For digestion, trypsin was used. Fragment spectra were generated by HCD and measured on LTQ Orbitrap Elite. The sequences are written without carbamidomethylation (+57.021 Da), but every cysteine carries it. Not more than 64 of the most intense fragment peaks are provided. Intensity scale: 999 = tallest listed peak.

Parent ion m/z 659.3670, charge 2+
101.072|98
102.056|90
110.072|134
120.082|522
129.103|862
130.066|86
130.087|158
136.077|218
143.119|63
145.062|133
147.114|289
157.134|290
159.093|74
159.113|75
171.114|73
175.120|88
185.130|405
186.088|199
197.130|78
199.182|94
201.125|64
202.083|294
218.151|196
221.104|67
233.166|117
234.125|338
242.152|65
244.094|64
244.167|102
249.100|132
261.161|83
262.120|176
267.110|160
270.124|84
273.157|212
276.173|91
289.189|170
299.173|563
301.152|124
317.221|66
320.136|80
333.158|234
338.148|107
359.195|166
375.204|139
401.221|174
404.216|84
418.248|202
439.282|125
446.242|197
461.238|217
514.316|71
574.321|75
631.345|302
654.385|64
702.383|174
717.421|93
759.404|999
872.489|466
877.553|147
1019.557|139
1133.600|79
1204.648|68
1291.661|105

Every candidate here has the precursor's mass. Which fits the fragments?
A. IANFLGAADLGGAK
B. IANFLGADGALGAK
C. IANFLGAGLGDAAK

C fits best.

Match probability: 99%
Annotated peaks: imm(F) at 120.08; y1-H2O at 129.10; y1-NH3 at 130.09; int. LG-CO at 143.12; y1 at 147.11; a2 at 157.13; int. LG at 171.11; b2 at 185.13; int. AN at 186.09; y2-NH3 at 201.13; y2 at 218.15; int. FL-CO at 233.17; int. NF-CO at 234.13; int. LGA at 242.15; int. GDA at 244.09; int. FL at 261.16; int. NF at 262.12; y3 at 289.19; b3 at 299.17; int. ANF at 333.16; int. NFL at 375.20; y4 at 404.22; a4 at 418.25; b4 at 446.24; y5 at 461.24; y6 at 574.32; y7 at 631.35; y8 at 702.38; y9 at 759.40; y10 at 872.49; y11 at 1019.56; y12 at 1133.60; y13 at 1204.65